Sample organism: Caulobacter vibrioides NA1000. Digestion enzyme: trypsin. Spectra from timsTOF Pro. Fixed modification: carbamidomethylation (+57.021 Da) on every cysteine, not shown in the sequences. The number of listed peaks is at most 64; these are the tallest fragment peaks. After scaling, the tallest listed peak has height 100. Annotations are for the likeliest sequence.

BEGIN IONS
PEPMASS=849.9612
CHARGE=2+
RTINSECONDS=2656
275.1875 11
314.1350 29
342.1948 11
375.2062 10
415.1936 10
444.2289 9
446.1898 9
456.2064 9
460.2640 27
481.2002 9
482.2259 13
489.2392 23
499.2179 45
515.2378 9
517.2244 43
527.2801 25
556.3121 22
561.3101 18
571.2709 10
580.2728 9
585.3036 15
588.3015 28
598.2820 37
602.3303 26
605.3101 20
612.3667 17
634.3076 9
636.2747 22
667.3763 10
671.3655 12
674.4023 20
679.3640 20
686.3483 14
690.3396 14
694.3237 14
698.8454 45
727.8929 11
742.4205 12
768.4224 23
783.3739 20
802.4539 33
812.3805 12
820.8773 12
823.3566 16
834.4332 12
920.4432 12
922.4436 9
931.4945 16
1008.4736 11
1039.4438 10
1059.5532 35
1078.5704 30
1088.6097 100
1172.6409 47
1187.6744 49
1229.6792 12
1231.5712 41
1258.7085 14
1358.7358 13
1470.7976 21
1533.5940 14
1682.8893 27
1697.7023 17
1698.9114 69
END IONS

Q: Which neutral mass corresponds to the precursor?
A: Evaluating 2 × (m/z − 1.00728) gives 1697.908 Da.

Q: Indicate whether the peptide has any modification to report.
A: Modifications to report: none.

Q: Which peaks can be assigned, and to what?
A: 460.26 (y3+), 561.31 (y4+), 674.40 (y5+), 802.45 (y6+), 931.49 (y7+), 1059.55 (y8+), 1172.64 (y9+), 679.36 (y11++), 1470.80 (y12+), 527.28 (b5+), 768.42 (b7+), 1698.91 (p+)

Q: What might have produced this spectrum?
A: IDIGQLQEQLTWVR 0.99

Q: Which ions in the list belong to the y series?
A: y3, y4, y5, y6, y7, y8, y9, y11 and y12.

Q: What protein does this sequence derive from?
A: IclR family HTH transcriptional regulator (CCNA_01888, A0A0H3C8F4), residues 172 to 185.